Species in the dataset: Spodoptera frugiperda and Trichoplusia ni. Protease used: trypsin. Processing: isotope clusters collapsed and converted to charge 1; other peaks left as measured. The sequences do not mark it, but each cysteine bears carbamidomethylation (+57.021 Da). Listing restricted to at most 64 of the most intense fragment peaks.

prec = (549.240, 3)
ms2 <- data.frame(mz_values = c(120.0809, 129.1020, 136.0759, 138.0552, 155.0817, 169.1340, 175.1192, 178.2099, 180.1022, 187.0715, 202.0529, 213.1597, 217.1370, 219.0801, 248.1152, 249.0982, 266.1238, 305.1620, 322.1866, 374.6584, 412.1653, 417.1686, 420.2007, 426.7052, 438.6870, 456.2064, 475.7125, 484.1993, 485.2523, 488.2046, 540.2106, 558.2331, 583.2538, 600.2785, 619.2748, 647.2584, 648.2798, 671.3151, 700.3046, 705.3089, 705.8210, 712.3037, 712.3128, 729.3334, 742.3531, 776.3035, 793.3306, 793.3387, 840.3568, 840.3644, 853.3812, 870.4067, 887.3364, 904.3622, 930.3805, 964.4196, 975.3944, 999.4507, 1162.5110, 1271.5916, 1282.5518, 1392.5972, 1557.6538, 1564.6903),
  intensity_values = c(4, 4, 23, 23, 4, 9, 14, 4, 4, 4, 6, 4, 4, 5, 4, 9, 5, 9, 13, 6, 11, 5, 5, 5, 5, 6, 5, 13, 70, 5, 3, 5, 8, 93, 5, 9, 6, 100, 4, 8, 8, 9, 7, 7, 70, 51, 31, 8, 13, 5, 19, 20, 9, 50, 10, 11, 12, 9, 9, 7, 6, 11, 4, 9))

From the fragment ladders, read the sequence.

The uncharged mass of the precursor at m/z 549.240 (3+) is 1644.698 Da.

Beginning at water plus a proton (19.018), read the y ions from the C-terminus:
y1 175.1192: +156.1014 = R
y2 322.1866: +147.0674 = F
y3 485.2523: +163.0657 = Y
y4 600.2785: +115.0262 = D
y5 671.3151: +71.0366 = A
y6 742.3531: +71.0380 = A
y7 870.4067: +128.0536 = Q
y8 999.4507: +129.0440 = E
y9 1162.5110: +163.0603 = Y
MH+ - last y ion: 483.19 = unidentified residues

b ions: N-terminus first, starting mass one proton (1.007):
b2 219.0801: +218.0728 = a gap, perhaps A + M(+15.99), or M + S
b4 484.1993: +265.1192 = a gap, perhaps H + Q
b5 647.2584: +163.0591 = Y
b6 776.3035: +129.0451 = E
b7 904.3622: +128.0587 = Q
b8 975.3944: +71.0322 = A

Sequence with mass gaps: (218.0728 Da)(265.1192 Da)YEQAADYFR.

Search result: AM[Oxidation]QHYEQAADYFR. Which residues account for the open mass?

218.0728 = AM[Oxidation] (calculated 218.073)
265.1192 = QH (calculated 265.117)
The peptide's calculated mass is 1644.699 Da.

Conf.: very strong, 99%
Annotated peaks:
m/z 175.1192: y1
m/z 322.1866: y2
m/z 485.2523: y3
m/z 600.2785: y4
m/z 671.3151: y5
m/z 742.3531: y6
m/z 870.4067: y7
m/z 999.4507: y8
m/z 1162.5110: y9
m/z 219.0801: b2
m/z 484.1993: b4
m/z 647.2584: b5
m/z 776.3035: b6
m/z 904.3622: b7
m/z 975.3944: b8
m/z 488.2046: b8++
m/z 305.1620: y2-NH3
m/z 583.2538: y4-NH3
m/z 853.3812: y7-NH3
m/z 426.7052: y7-H2O++
m/z 1282.5518: y10-NH3
m/z 705.3089: y11-H2O++
m/z 1557.6538: y12-NH3
m/z 155.0817: b2-CH4SO
m/z 420.2007: b4-CH4SO
m/z 712.3037: b6-CH4SO
m/z 840.3644: b7-CH4SO
m/z 887.3364: b7-NH3
m/z 187.0715: int(AD)
m/z 266.1238: int(QH)
m/z 558.2331: int(QHYE)
m/z 120.0809: imm(F)
m/z 136.0759: imm(Y)